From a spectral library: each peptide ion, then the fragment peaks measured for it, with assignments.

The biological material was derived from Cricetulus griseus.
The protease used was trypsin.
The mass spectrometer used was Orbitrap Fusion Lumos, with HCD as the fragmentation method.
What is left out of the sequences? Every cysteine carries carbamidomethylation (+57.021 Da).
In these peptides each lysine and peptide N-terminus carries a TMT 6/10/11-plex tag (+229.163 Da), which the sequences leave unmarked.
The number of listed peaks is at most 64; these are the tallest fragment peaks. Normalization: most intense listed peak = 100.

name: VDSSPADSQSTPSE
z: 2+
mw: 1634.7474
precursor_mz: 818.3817
MZ: [618.330,901.447,332.146,235.093,444.266,185.092,230.170,786.420,473.329,590.335,531.299,1116.538,284.124,600.320,157.097,988.479,1185.559,329.239,178.262,1203.571,758.425,970.469,301.244,501.325,1005.506,1088.542,1175.576,402.255,217.082,318.213,314.135,216.098,1276.623,1098.527,588.320,222.124,148.061,503.304,1286.608,371.157,285.120,883.436,198.087,353.147,248.181,169.097,1260.596,960.485,803.447,171.077,715.383,203.066,433.193,296.125,1258.612,829.462,388.184,167.082,199.072,326.187,499.216,358.195,1268.594,1070.531]
int: [100,97,80,48,47,37,30,30,29,28,27,25,24,24,22,22,15,15,15,13,12,12,10,10,10,10,9,9,8,7,7,6,6,6,6,6,6,6,5,5,5,5,5,4,4,4,4,4,4,4,4,4,4,4,4,4,4,4,3,3,3,3,3,3]
annotation: ["b4","b7","y3","y2","b2","internal SP","whole tag","b6",null,"a4","b3","b9","internal PAD","b4-H2O","internal SP-CO","b8","b10-H2O","b1",null,"b10","a6","b8-H2O","a1",null,null,"a9","a10",null,"y2-H2O",null,"y3-H2O","internal SQ",null,"b9-H2O",null,null,"y1","a3","b11-H2O","internal SPAD",null,"b7-H2O","internal SQ-H2O",null,null,"internal PA",null,"a8",null,null,"b5","internal DS","y4",null,null,null,null,"internal SP-H2O",null,null,"internal PADSQ",null,null,null]
Posterior probability: 99%

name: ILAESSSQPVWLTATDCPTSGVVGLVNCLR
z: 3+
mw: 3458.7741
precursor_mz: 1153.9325
MZ: [1045.574,656.419,1371.743,1027.563,831.452,159.092,1241.696,930.520,1532.776,743.451,456.339,562.278,1531.774,917.516,934.542,830.484,527.377,169.134,899.505,661.346,1086.610,1017.578,230.170,343.255,383.209,175.119,197.129,1173.642,714.391,1228.656,812.473,178.263,1748.850,1646.801,1227.654,315.260,545.251,1029.583,1747.846,272.176,450.256,1920.933,571.817,1274.689,1819.888,1213.700,442.230,725.441,406.740,1142.628,441.251,448.234,414.235,901.529,889.520,366.182,288.203,774.430,275.081,216.098,343.162,916.530,992.505,397.735]
int: [100,48,45,44,42,40,40,32,28,28,26,26,25,25,25,24,23,22,22,22,21,21,21,21,20,18,15,15,14,14,13,12,12,11,10,10,10,10,9,9,9,8,8,8,8,8,8,8,7,7,7,7,7,6,6,6,6,6,6,6,6,5,5,5]
annotation: ["b8","b4","y13","b8-H2O","y7","imm(W)","b10","y8","y14 13C","b5","b2","y4","y14","b7",null,"b6","b3","internal PV-CO","b7-H2O","y5","y10","a8","whole tag","b1","internal PVW","y1","internal PV","y11",null,null,"b6-H2O",null,"y16 13C","y15",null,"a1","y4-NH3","y9","y16",null,null,null,null,"y12",null,"a10","internal PTSGV","b5-H2O",null,"b9",null,"y3",null,null,"a7",null,"y2","y6","internal NC","internal SQ","internal PTSG",null,null,null]
Posterior probability: 99%

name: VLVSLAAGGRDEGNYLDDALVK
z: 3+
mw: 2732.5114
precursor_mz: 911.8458
MZ: [230.170,376.277,329.239,442.323,659.466,301.244,475.345,1038.036,541.392,774.493,628.424,812.546,980.522,741.508,889.521,588.429,1288.701,248.181,883.583,1073.555,1203.149,1097.072,723.497,784.935,136.076,1534.679,1746.832,1002.604,1146.607,634.881,178.258,610.413,852.469,1631.803,414.328,1917.935,866.467,1130.095,188.160,699.402,1419.651,176.160,906.175,173.150,1633.750,513.397,685.405,1334.563,997.515,1336.731,1518.712,940.604,923.008,1165.666,1802.906,186.153,1253.185,178.265,586.373,1180.131,328.255,961.496,229.167,713.514]
int: [100,57,51,44,39,33,28,27,25,23,23,21,15,14,14,13,13,12,12,11,10,9,7,7,7,7,7,7,7,6,6,6,6,6,6,6,6,6,5,5,5,5,5,5,5,5,5,5,4,4,4,4,4,4,4,4,4,4,4,3,3,3,3,3]
annotation: ["whole tag","y1","b1","b2","y4","a1","y2","b18^2+","b3","y5","b4","b6","b17^2+","b5","y6","y3",null,null,"b7","b19^2+","y21^2+","y19^2+","b5-H2O","b14^2+","imm(Y)",null,null,"y7","y20^2+","b11^2+",null,"b4-H2O",null,null,"a2",null,"b15^2+","b20^2+",null,"b12^2+",null,null,"precursor-NH3^3+",null,null,"a3",null,null,null,"y10",null,"b8","b16^2+","y8",null,null,null,null,null,null,null,"y16^2+",null,"a5"]
Posterior probability: 99%

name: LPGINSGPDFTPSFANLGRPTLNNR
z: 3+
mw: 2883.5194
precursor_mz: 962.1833
MZ: [230.171,343.255,315.260,902.978,1539.804,714.390,1272.147,155.082,778.919,1271.645,910.487,175.119,610.413,497.330,1080.590,213.087,724.456,1137.613,738.343,1208.650,868.510,120.081,382.209,1496.797,268.166,1263.137,178.260,880.965,270.109,582.419,1037.528,1355.716,1009.018,1400.733,697.364,1023.570,1250.134,894.468,173.150,811.489,1138.066,1442.752,1522.780,1328.699,829.443,240.171,185.092,272.136,1640.851,1081.044,386.179,186.153,1514.808,332.161,188.160,360.156,248.181,314.150,1129.555,403.203,1223.620,175.156,721.316,516.290]
int: [100,48,44,31,25,25,25,16,15,14,12,12,11,10,10,9,9,8,8,8,8,8,8,8,7,7,6,6,6,6,6,6,6,6,5,5,5,5,5,5,5,5,4,4,4,4,4,4,4,4,4,4,4,4,4,3,3,3,3,3,3,3,3,3]
annotation: ["whole tag","b1","a1","y16^2+","y14-NH3","y6","y24^2+ 13C","internal PG","y14^2+","y24^2+","y8-NH3","y1","b4","b3","b9","internal PD","b5","y10-NH3",null,"y11-NH3","b7","imm(F)","internal PGIN",null,"internal PGI","y24-NH3^2+",null,null,"internal GPD","a4","y19^2+","b24^2+","y18^2+",null,"y6-NH3","y9-NH3",null,"y16-NH3^2+",null,"b6","y21^2+","y13-NH3",null,"b11","y15^2+",null,"internal PS","y2-NH3","y15-NH3","y20^2+","y3-NH3",null,null,"internal PSF",null,"internal PDF",null,"internal PSF-H2O","y21-NH3^2+","y3",null,null,null,"y4"]
Posterior probability: 99%

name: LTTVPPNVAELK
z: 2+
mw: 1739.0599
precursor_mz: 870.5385
MZ: [1096.656,545.350,230.170,644.418,376.276,444.302,999.604,343.255,616.423,527.340,489.361,501.324,689.440,315.260,626.408,618.403,608.304,517.356,548.832,600.392,408.224,380.230,309.156,479.262,902.551,248.181,788.508,939.529,178.261,721.388,212.103,693.393,1078.646,400.276,572.398,539.340,941.541,440.271,643.434,580.310,311.172,546.382,416.307,451.267,173.150,483.314,426.291,1079.630,1195.725,867.496,1397.820,188.160,739.399,1582.932,473.328,176.160,952.567,186.153,598.413,885.525,652.423,511.252,1584.938,175.119]
int: [100,92,84,47,38,36,30,30,30,30,28,26,26,22,20,20,20,18,14,13,13,13,12,12,11,11,11,10,9,9,7,7,6,6,6,6,6,6,6,5,5,5,5,5,4,4,4,4,4,4,4,4,4,4,4,3,3,3,3,3,3,3,3,3]
annotation: ["y8","b3","whole tag","b4","y1","b2","y7","b1","a4","b3-H2O","y2",null,"y4","a1","b4-H2O","y3","internal PPNVAE","a3","y8^2+","y3-H2O","internal VPPN",null,"internal PPN","internal PPNVA","y6",null,"y5",null,null,null,"internal PN",null,"y8-H2O",null,null,null,null,null,null,null,"internal PNV",null,"a2",null,null,null,"b2-H2O","y8-NH3","y9",null,"y11",null,null,null,null,null,"b7",null,null,"y6-NH3",null,"internal PNVAE",null,null]
Posterior probability: 99%